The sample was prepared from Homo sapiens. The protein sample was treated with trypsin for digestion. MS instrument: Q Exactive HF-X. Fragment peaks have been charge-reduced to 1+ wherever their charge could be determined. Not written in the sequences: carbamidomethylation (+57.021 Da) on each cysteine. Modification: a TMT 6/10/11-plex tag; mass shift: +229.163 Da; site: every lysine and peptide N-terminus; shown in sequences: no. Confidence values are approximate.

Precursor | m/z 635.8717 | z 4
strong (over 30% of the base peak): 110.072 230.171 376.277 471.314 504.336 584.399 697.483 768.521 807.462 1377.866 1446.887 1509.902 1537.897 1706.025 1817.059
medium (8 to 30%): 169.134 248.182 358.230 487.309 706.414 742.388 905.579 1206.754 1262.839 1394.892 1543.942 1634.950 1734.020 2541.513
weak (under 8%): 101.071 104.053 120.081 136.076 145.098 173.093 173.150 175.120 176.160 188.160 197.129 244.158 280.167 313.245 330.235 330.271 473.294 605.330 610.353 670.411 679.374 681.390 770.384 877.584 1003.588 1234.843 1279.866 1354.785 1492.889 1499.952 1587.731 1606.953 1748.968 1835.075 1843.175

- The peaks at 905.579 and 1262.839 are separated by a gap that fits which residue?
  A residue mass of 357.258, that of lysine (K) with a TMT 6/10/11-plex tag, matches the observed gap of 357.260.

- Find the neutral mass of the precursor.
  Take the m/z, subtract 1.00728, multiply what remains by 4, and you get 2539.458 Da.

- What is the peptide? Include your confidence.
  QLLLAHKDCPVTAMQK (very strong)

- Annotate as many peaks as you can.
  Imm-Q at 101.071, Imm-M at 104.053, Imm-H at 110.072, int TA-CO at 145.098, int PV-CO at 169.134, int TA at 173.093, int PV at 197.129, intact tag at 230.171, y2-NH3²⁺ at 244.158, a1 at 330.235, b1 at 358.230, y1 at 376.277, b2 at 471.314, int KD at 473.294, y2-NH3 at 487.309, y2 at 504.336, b3 at 584.399, int HKD at 610.353, int AHKD at 681.390, b4 at 697.483, y4 at 706.414, b5 at 768.521, int HKDC at 770.384, y5 at 807.462, a6 at 877.584, b6 at 905.579, y7 at 1003.588, a7 at 1234.843, b7 at 1262.839, b8 at 1377.866, a9 at 1509.902, b9 at 1537.897, a10 at 1606.953, b10 at 1634.950, a11 at 1706.025, b11 at 1734.020, b12-H2O at 1817.059, b12 at 1835.075